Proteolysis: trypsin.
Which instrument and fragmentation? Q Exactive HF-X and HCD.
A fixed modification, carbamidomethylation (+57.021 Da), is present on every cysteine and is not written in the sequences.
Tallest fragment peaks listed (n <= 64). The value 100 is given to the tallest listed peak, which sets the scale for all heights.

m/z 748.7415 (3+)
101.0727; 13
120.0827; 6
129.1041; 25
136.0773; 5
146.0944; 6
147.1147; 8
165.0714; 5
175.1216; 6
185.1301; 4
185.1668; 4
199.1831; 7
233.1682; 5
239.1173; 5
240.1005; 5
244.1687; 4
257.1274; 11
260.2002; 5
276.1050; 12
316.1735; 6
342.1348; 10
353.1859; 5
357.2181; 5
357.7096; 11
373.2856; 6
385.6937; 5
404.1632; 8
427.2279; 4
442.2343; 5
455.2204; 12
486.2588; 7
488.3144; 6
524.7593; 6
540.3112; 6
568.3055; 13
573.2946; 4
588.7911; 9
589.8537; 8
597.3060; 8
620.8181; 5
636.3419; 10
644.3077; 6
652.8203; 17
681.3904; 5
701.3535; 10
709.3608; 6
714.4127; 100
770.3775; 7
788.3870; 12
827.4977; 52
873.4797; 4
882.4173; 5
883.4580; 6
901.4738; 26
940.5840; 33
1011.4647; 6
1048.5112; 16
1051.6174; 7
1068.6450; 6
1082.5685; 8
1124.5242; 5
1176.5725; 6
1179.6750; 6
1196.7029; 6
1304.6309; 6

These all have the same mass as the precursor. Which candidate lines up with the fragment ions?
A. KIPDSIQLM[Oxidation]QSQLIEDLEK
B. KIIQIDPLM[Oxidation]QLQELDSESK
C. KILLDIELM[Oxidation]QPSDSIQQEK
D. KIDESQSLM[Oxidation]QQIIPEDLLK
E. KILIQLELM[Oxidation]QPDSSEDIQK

D
Matched b and y ions by option: 1 for A, 5 for B, 1 for C, 23 for D and 1 for E.

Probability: 99%
Fragment assignments:
- Imm-Q, 101.0727
- y1-H2O, 129.1041
- y1, 147.1147
- internal-QQ, 257.1274
- y2, 260.2002
- internal-M[Oxidation]Q, 276.1050
- internal-PED, 342.1348
- b3, 357.2181
- y6^2, 357.7096
- y3, 373.2856
- b7-H2O^2, 385.6937
- internal-M[Oxidation]QQ, 404.1632
- b8-H2O^2, 442.2343
- internal-IPED, 455.2204
- b4, 486.2588
- y4, 488.3144
- b9^2, 524.7593
- internal-PEDLL, 568.3055
- b5, 573.2946
- b10^2, 588.7911
- y10-H2O^2, 589.8537
- b11-NH3^2, 644.3077
- b11^2, 652.8203
- b6, 701.3535
- b12^2, 709.3608
- y6, 714.4127
- b7-H2O, 770.3775
- b7, 788.3870
- y7, 827.4977
- a8, 873.4797
- b8-H2O, 883.4580
- b8, 901.4738
- y8, 940.5840
- b9, 1048.5112
- y9-NH3, 1051.6174
- y9, 1068.6450
- b10, 1176.5725
- y10-NH3, 1179.6750
- y10, 1196.7029
- b11, 1304.6309